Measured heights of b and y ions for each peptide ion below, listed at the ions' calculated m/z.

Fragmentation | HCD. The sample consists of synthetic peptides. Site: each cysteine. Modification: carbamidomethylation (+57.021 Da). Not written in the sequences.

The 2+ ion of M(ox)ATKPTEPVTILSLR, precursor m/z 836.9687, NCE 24
175.119 7 y1
219.080 24 b2
320.127 21 b3
375.235 3 y3
448.222 12 b4
488.319 2 y4
613.361 6 y11(2+)
646.323 2 b6
677.409 14 y12(2+)
727.932 11 y13(2+)
775.365 10 b7
898.572 21 y8
1128.662 4 y10
1225.715 100 y11
1353.810 6 y12

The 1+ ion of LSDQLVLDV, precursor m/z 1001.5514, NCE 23
316.150 2 b3
346.197 1 y3
444.209 16 b4
445.266 2 y4
557.293 37 b5
558.350 4 y5
656.361 100 b6
769.445 52 b7
884.472 40 b8

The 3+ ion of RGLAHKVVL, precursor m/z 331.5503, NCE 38
132.102 40 y1
214.130 35 b2
231.170 3 y2
268.159 14 b5(2+)
327.214 46 b3
332.206 49 b6(2+)
381.740 17 b7(2+)
398.251 100 b4
535.310 70 b5
663.405 9 b6

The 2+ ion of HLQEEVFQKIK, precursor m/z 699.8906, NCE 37
147.113 22 y1
251.150 100 b2
260.197 24 y2
379.209 11 b3
388.292 17 y3
508.251 13 b4
516.350 7 y4
626.838 5 b10(2+)
637.294 33 b5
663.419 12 y5
736.362 50 b6
762.487 6 y6
883.431 22 b7
891.530 5 y7
1011.489 16 b8
1020.572 11 y8
1139.584 3 b9
1148.631 19 y9
1261.715 10 y10

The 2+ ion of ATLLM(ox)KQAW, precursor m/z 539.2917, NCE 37
173.092 42 b2
205.097 100 y1
276.134 63 y2
286.176 6 b3
396.707 8 y6(2+)
399.260 7 b4
404.193 33 y3
532.288 36 y4
679.323 38 y5
792.407 21 y6
802.449 12 b7
873.486 7 b8
905.491 5 y7

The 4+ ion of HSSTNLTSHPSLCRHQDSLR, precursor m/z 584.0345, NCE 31
175.119 4 y1
225.098 13 b2
375.235 13 y3
456.898 12 y11(3+)
483.225 10 b9(2+)
502.585 7 y12(3+)
527.221 5 b5
565.278 8 y14(3+)
575.268 40 b11(2+)
636.317 6 y10(2+)
640.305 7 b6
674.669 5 y17(3+)
684.844 100 y11(2+)
703.680 8 y18(3+)
732.691 16 y19(3+)
753.373 13 y12(2+)
796.889 17 y13(2+)
828.385 15 b8
847.413 18 y14(2+)
903.955 8 y15(2+)

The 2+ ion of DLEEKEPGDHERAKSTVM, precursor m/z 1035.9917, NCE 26
229.118 5 b2
358.161 7 b3
487.203 15 b4
565.301 5 y5
615.298 11 b5
636.339 3 y6
664.325 4 y12(2+)
728.846 3 y13(2+)
744.341 65 b6
792.440 9 y7
792.894 21 y14(2+)
817.892 39 b14(2+)
841.394 2 b7
857.415 28 y15(2+)
861.408 13 b15(2+)
898.415 2 b8
911.932 19 b16(2+)
921.482 4 y8
921.936 11 y16(2+)
961.466 100 b17(2+)
978.478 45 y17(2+)
1013.442 37 b9
1058.541 49 y9
1150.501 2 b10
1173.568 2 y10
1230.590 2 y11
1279.544 3 b11
1327.642 45 y12
1456.685 5 y13

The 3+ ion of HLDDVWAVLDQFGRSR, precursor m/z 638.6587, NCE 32
175.119 13 y1
251.150 29 b2
375.704 22 y6(2+)
481.204 4 b4
539.294 3 y9(2+)
574.812 3 y10(2+)
580.273 3 b5
667.852 12 y11(2+)
717.386 24 y12(2+)
750.401 8 y6
766.352 3 b6
774.900 20 y13(2+)
832.413 100 y14(2+)
837.389 4 b7
865.427 3 y7
888.955 81 y15(2+)
936.457 5 b8

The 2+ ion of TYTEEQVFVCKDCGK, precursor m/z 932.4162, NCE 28
147.113 7 y1
204.134 7 y2
265.118 26 b2
364.165 35 y3
366.166 13 b3
479.192 15 y4
495.209 7 b4
607.287 17 y5
624.251 11 b5
685.316 20 y11(2+)
749.837 12 y12(2+)
752.310 15 b6
767.317 62 y6
800.361 77 y13(2+)
851.378 19 b7
866.386 44 y7
881.892 12 y14(2+)
1013.454 100 y8
1097.515 8 b9
1112.523 49 y9
1240.581 29 y10
1369.624 25 y11
1498.667 12 y12
1500.667 14 b12
1599.714 15 y13
1660.698 6 b13

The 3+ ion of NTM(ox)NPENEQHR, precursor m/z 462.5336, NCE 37
175.119 45 y1
312.178 27 y2
440.236 31 y3
455.212 34 y7(2+)
683.322 100 y5
812.365 26 y6
909.417 50 y7

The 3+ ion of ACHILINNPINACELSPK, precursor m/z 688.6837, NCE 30
147.113 17 y1
232.075 4 b2
244.166 19 y2
331.198 18 y3
369.134 13 b3
444.282 11 y4
468.740 20 b8(2+)
482.218 14 b4
517.266 12 b9(2+)
564.790 22 y10(2+)
573.324 6 y5
595.302 25 b5
708.386 16 b6
733.355 18 y6
804.392 20 y7
822.429 16 b7
918.435 100 y8
936.472 49 b8
1031.519 11 y9
1128.572 11 y10

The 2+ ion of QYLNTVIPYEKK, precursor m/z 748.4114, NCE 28
147.113 13 y1
275.208 16 y2
292.129 24 b2
405.213 20 b3
620.304 3 b5
664.366 100 y5
675.359 4 b11(2+)
777.451 38 y6
876.519 18 y7
977.567 30 y8
1091.609 28 y9
1204.694 31 y10
1367.757 3 y11

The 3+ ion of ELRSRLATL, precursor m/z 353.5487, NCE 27
132.102 66 y1
233.150 10 y2
243.134 5 b2
321.688 23 b5(2+)
378.230 10 b6(2+)
413.748 57 b7(2+)
464.272 100 b8(2+)

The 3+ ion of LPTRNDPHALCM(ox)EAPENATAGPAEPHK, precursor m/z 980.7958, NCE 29
381.224 31 y3
466.241 5 b8(2+)
501.759 13 b9(2+)
558.301 7 b10(2+)
638.317 7 b11(2+)
659.823 9 y13(2+)
678.357 6 y6
697.363 100 b6
711.834 5 b12(2+)
735.378 14 y7
776.356 20 b13(2+)
806.416 12 y8
811.874 45 b14(2+)
907.463 13 y9
924.922 6 b16(2+)
931.474 11 b8
1002.512 10 b9
1005.456 6 y19(2+)
1017.462 10 b18(2+)
1092.543 8 y11
1115.596 9 b10
1122.512 21 y21(2+)
1280.581 9 b24(2+)
1318.639 46 y13
1389.676 8 y14